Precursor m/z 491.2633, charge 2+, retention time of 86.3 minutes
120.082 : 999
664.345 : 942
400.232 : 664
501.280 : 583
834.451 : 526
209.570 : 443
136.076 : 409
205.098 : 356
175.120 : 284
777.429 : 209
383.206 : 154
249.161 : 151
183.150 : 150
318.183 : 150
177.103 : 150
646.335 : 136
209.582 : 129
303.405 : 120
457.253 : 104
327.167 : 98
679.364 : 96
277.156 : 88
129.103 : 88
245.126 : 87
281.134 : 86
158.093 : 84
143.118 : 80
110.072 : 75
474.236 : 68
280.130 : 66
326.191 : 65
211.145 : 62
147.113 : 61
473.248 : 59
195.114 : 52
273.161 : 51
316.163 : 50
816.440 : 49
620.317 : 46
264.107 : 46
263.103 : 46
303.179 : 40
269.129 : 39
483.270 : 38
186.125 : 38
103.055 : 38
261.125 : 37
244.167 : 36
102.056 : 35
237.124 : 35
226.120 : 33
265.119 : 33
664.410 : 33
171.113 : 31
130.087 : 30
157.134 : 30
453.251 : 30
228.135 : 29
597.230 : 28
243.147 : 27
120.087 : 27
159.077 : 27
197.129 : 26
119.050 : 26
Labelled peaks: y1 at 175.12 | y3 at 303.18 | y4 at 400.23 | y5 at 501.28 | y6 at 664.35 | y7 at 777.43 | y8 at 834.45 | b2 at 205.10 | b3 at 318.18 | y1-NH3 at 158.09 | y4-NH3 at 383.21 | y5-H2O at 483.27 | y6-H2O at 646.34 | y8-H2O at 816.44 | a2 at 177.10 | int GL-CO at 143.12 | int GL at 171.11 | int PGA at 226.12 | int YT-CO at 237.12 | int LY-CO at 249.16 | int YT at 265.12 | int LY at 277.16 | int TPGA at 327.17 | imm. F at 120.08 | imm. Y at 136.08
Proposed sequence: FGLYTPGAR
Conf.: 99%
Calculated monoisotopic mass: 980.5080 Da
Precursor error: +4.2 ppm
Intensity explained: 71%
Backbone bonds with an ion: 7 of 8
From protein: Oxygen-dependent coproporphyrinogen-III oxidase (Coprox, Q9V3D2)
Location: 342-350
Taxon: Drosophila melanogaster
Residues whose order the peaks leave open: G7-A8

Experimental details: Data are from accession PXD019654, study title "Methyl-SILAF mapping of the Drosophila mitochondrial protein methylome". Organism of origin: Drosophila melanogaster. The proteins were cleaved with trypsin. The technique used to fragment the peptides was HCD.